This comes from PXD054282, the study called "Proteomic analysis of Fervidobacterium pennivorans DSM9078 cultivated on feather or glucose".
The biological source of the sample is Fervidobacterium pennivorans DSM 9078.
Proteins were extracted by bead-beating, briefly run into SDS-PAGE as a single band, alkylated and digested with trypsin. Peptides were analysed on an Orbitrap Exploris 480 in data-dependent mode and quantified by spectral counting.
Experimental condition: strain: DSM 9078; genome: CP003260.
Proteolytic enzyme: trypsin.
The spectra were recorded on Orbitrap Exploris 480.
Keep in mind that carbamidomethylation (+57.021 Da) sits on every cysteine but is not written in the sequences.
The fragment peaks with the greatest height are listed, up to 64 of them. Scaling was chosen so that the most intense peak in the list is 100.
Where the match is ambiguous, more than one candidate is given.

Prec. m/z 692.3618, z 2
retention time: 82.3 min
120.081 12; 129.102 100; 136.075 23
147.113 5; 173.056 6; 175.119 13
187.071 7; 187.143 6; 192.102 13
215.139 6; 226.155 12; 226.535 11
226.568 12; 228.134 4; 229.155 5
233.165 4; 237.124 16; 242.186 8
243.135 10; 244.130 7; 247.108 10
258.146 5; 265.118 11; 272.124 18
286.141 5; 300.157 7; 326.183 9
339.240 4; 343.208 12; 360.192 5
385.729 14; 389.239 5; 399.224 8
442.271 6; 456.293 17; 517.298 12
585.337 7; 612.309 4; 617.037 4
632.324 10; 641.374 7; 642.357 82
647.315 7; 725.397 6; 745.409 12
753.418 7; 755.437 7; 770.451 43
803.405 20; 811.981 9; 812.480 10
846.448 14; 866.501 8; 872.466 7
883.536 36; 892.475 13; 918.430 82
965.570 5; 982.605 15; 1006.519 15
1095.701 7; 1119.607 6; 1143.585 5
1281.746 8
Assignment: YTINFLDGAIEK - 0.99
Formula: C64H98N14O20
Matched intensity: 29%
Cleavages seen: 8 of 11
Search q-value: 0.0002
Protein match: Beta-glucosidase-like glycosyl hydrolase (Ferpe_0440, H9UAN7)
Observed mass: 1382.709 Da
Ion assignments:
ion	m/z
imm(F)	120.081
y1-18	129.102
imm(Y)	136.075
y1	147.113
a2	237.124
b2-18	247.108
y2-18	258.146
b2	265.118
b3-18	360.192
y3	389.239
y5	517.298
y6	632.324
y7	745.409
y8	892.475
y9	1006.519
y10	1119.607